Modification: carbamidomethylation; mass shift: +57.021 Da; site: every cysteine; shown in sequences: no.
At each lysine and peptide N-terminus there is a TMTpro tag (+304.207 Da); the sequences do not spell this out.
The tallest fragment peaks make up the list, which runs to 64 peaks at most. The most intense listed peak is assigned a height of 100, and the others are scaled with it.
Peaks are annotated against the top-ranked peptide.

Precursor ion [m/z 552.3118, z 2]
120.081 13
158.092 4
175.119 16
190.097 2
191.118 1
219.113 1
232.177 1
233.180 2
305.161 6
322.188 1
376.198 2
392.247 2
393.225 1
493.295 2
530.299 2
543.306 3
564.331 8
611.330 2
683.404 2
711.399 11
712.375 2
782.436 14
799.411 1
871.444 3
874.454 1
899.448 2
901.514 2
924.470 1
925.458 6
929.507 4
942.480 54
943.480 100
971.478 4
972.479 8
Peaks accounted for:
- 175.12: y1
- 322.19: y2
- 393.23: y3
- 611.33: y5
- 712.38: y6
- 392.25: b1
- 493.30: b2
- 564.33: b3
- 711.40: b4
- 782.44: b5
- 929.51: b6
- 158.09: y1-NH3
- 305.16: y2-NH3
- 376.20: y3-NH3
- 683.40: a4
- 901.51: a6
- 543.31: prec-H2O^2
- 120.08: F immonium
Interpretation: STAFAFR (confident, 99%)
Monoisotopic mass: 1102.6096 Da
Precursor error: -0.5 ppm
Explained intensity: 33%
Cleavages seen: 6 of 6
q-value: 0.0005
Protein: Ryanodine receptor 2 (Ryr2, E9Q401)

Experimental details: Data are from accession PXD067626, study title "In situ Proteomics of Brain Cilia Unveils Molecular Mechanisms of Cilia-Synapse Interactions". organism=Mus musculus. The sample: extract: streptavidin-enriched biotinylated proteins; fraction: fraction 10. The digest was prepared with trypsin. Method used for fragmentation: HCD.